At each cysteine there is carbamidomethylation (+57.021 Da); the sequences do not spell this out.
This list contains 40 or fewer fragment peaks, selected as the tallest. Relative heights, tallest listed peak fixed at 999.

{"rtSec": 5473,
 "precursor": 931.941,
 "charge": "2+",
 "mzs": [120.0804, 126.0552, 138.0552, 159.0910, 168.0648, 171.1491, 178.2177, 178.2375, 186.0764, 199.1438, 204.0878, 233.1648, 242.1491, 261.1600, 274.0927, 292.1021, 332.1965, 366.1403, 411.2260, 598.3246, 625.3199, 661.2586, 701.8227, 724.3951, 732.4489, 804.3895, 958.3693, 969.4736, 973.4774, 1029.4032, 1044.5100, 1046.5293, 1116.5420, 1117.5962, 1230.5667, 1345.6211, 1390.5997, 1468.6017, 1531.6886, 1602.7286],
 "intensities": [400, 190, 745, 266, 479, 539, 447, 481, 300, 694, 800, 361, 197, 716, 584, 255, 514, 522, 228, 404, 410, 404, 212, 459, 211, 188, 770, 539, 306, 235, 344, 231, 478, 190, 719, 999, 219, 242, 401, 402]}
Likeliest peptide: LFAWDNFNMVSYDIK
Confidence: 90%
Modified residues: none | Calculated mass: 1861.8709 Da | Share of listed intensity explained: 35% | Bonds covered: 7 of 14 | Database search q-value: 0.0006 | Neutral mass: 1861.867 Da
Peaks accounted for: 120.0804 [imm. F]; 159.0910 [imm. W]; 233.1648 [a2]; 261.1600 [b2]; 332.1965 [b3]; 625.3199 [y5]; 724.3951 [y6]; 969.4736 [y8]; 1116.5420 [y9]; 1345.6211 [y11]; 1531.6886 [y12]; 1602.7286 [y13]

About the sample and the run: The proteins underwent trypsin digestion. How were the spectra acquired? On Orbitrap Fusion Lumos, using HCD.